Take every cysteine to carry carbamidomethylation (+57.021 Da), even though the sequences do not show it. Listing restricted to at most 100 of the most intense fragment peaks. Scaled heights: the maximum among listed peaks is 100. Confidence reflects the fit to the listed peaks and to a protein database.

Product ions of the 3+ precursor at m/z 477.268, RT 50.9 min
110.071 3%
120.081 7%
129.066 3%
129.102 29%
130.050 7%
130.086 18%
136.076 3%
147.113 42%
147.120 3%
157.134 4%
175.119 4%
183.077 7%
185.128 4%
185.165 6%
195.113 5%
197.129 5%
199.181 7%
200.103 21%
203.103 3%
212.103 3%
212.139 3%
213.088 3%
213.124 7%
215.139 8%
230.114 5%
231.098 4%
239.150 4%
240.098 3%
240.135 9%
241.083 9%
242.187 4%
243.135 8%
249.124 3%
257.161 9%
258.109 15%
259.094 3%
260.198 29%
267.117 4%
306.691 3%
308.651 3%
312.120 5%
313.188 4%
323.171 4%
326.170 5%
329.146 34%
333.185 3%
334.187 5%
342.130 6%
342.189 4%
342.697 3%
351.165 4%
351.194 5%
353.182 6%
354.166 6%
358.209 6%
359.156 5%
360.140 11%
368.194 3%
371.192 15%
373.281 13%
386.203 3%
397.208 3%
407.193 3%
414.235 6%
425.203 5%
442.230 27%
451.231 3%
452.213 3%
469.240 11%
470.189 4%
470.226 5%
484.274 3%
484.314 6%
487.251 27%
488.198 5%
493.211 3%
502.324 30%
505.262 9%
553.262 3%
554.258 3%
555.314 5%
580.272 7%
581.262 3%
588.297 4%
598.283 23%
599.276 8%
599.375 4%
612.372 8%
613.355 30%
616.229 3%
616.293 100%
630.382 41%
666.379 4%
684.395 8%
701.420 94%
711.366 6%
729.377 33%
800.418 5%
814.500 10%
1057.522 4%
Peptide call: KQTEEIAQEIIK
Confidence: very high, 99%
Cleavages seen: 10 of 11
Protein's organism: Dehalobacter restrictus
Observed mass: 1428.782 Da
Identified fragments: 120.081 is b2-H2O++, 129.102 is y1-H2O, 130.086 is y1-NH3, 147.113 is y1, 157.134 is internal IA-CO, 185.128 is internal IA, 200.103 is internal AQ, 203.103 is internal TE-CO, 212.103 is internal QT-H2O, 213.088 is internal TE-H2O, 215.139 is internal EI-CO, 230.114 is internal QT, 231.098 is internal TE, 239.150 is b2-H2O, 240.098 is internal QE-H2O, 240.135 is b2-NH3, 241.083 is internal EE-H2O, 242.187 is y2-H2O, 243.135 is internal EI, 257.161 is b2, 258.109 is internal QE, 259.094 is internal EE, 260.198 is y2, 306.691 is y5-H2O++, 308.651 is b5++, 313.188 is internal IAQ, 329.146 is internal AQE, 342.130 is internal TEE-H2O, 342.697 is y6-NH3++, 353.182 is internal QEI-H2O, 358.209 is b3, 359.156 is internal QTE, 360.140 is internal TEE, 371.192 is internal QEI, 373.281 is y3, 442.230 is internal EIAQ, 469.240 is b4-H2O, 470.226 is b4-NH3, 484.274 is internal QEII, 484.314 is y4-H2O, 487.251 is b4, 488.198 is internal QTEE, 502.324 is y4, 588.297 is a5, 598.283 is b5-H2O, 612.372 is y5-H2O, 613.355 is y5-NH3, 616.293 is b5, 630.382 is y5, 684.395 is y6-NH3, 701.420 is y6, 711.366 is b6-H2O, 729.377 is b6, 800.418 is b7, 814.500 is y7, 1057.522 is b9

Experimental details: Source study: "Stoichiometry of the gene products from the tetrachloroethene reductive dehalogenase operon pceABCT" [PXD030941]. The sample analysed here came from Dehalobacter restrictus. The peptides result from digestion with trypsin. Instrument: Orbitrap Exploris 480 (fragmentation by HCD).